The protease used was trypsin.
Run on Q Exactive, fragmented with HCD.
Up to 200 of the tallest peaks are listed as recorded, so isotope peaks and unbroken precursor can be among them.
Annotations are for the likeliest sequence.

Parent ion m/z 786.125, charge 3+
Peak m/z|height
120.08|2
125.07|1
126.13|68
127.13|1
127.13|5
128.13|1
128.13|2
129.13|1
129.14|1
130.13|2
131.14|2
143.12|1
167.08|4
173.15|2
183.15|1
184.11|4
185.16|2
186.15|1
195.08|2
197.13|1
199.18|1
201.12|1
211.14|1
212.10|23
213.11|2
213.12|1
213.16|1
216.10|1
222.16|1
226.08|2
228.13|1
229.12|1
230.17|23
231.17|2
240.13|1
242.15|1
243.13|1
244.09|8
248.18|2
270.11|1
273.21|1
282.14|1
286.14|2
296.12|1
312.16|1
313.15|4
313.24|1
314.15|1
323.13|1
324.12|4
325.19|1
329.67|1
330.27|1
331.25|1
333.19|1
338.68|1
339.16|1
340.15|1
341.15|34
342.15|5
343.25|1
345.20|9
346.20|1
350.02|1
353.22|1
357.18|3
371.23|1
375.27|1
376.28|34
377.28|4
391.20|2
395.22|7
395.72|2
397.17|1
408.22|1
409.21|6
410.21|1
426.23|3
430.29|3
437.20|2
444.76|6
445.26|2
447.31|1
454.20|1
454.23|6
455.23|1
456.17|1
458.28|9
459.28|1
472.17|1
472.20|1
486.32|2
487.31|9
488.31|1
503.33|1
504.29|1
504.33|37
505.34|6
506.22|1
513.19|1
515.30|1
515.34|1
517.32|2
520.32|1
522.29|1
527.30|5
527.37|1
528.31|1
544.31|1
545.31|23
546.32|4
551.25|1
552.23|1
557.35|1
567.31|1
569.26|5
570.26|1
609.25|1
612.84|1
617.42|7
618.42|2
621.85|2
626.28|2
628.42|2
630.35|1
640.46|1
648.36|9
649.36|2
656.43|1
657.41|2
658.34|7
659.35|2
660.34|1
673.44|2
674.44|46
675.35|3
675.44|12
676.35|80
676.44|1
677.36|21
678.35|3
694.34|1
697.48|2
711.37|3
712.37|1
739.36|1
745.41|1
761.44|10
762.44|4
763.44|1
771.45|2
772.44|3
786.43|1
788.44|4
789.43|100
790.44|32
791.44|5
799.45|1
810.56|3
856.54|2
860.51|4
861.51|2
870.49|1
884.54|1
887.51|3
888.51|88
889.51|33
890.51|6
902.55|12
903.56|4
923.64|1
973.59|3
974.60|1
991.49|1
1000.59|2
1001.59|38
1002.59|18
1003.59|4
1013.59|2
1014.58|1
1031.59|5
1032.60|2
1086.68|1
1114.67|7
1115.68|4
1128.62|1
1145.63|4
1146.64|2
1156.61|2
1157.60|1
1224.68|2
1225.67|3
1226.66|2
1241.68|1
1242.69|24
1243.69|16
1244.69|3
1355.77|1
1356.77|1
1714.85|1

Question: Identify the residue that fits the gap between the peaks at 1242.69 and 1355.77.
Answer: Peak-to-peak difference 113.08; matches leucine or isoleucine (L/I), residue mass 113.08.

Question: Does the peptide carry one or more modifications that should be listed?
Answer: Yes. What should be reported: a TMT 6/10/11-plex tag on the N-terminus and a TMT 6/10/11-plex tag on K17.

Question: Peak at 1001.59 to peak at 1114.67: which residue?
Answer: The observed gap, 113.08, agrees with the residue mass of leucine or isoleucine (L/I), 113.08.

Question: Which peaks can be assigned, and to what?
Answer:
y1 +K[+229.1629]: 376.28
y2 +Q: 504.33
y3 +L: 617.42
y4 +G: 674.44
y6 +ID: 902.55
y7 +E: 1031.59
y8 +N: 1145.63
y9 +P: 1242.69
y9(2+): 621.85
y10 +L: 1355.77
b1 +[+229.1629]-D: 345.20
b2 +L: 458.28
b3 +S: 545.31
b4 +M: 676.35
b5 +I: 789.43
b6 +V: 888.51
b7 +L: 1001.59
b8 +L: 1114.67
y2-H2O: 486.32
y2-NH3: 487.31
y4-H2O: 656.43
y4-NH3: 657.41
y5-H2O: 771.45
y5-NH3: 772.44
y6-H2O: 884.54
y7-H2O: 1013.59
y8-NH3: 1128.62
y9-H2O: 1224.68
y9-NH3: 1225.67
y9-H2O(2+): 612.84
b3-H2O: 527.30
b4-H2O: 658.34
b6-H2O: 870.49
a2: 430.29
a3: 517.32
a4: 648.36
a5: 761.44
a6: 860.51
a7: 973.59
a8: 1086.68
internal-LP-CO: 183.15
internal-PN-CO: 184.11
internal-IV-CO: 185.16
internal-LS: 201.12
internal-LP: 211.14
internal-PN: 212.10
internal-IV: 213.16
internal-NE-CO: 216.10
internal-NE-H2O: 226.08
internal-ID: 229.12
internal-LQ: 242.15
internal-EI: 243.13
internal-NE: 244.09
internal-IDG: 286.14
internal-PNE-H2O: 323.13
internal-LPN: 325.19
internal-NEI-H2O: 339.16
internal-PNE: 341.15
internal-NEI: 357.18
internal-LPNE: 454.23
internal-NEID: 472.20
internal-PNEID: 569.26
internal-PNEIDG: 626.28
tag ion: 230.17
reporter ion: 126.13
reporter ion: 127.13
reporter ion: 127.13
reporter ion: 128.13
reporter ion: 128.13
reporter ion: 129.13
reporter ion: 129.14
reporter ion: 130.13
reporter ion: 131.14
internal-PN iso1: 213.11
tag ion iso1: 231.17
internal-PNE iso1: 342.15
b1 iso1: 346.20
y1 iso1: 377.28
internal-LPNE iso1: 455.23
b2 iso1: 459.28
y2-NH3 iso1: 488.31
y2 iso1: 505.34
b3-H2O iso1: 528.31
b3 iso1: 546.32
internal-PNEID iso1: 570.26
y3 iso1: 618.42
a4 iso1: 649.36
b4-H2O iso1: 659.35
y4 iso1: 675.44
y4 iso2: 676.44
b4 iso1: 677.36
a5 iso1: 762.44
a5 iso2: 763.44
b5 iso1: 790.44
b5 iso2: 791.44
a6 iso1: 861.51
b6 iso1: 889.51
b6 iso2: 890.51
y6 iso1: 903.56
a7 iso1: 974.60
b7 iso1: 1002.59
b7 iso2: 1003.59
y7 iso1: 1032.60
b8 iso1: 1115.68
y8 iso1: 1146.64
y9-NH3 iso1: 1226.66
y9 iso1: 1243.69
y9 iso2: 1244.69
y10 iso1: 1356.77

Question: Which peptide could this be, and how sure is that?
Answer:
  [+229.1629]-DLSMIVLLPNEIDGLQK[+229.1629], probability 0.99

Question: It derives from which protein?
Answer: Serpin B3 (SERPINB3, P29508), residues 240 to 256; the same sequence is also encoded elsewhere (other genes: 1).

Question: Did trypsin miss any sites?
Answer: Missed cleavages: none.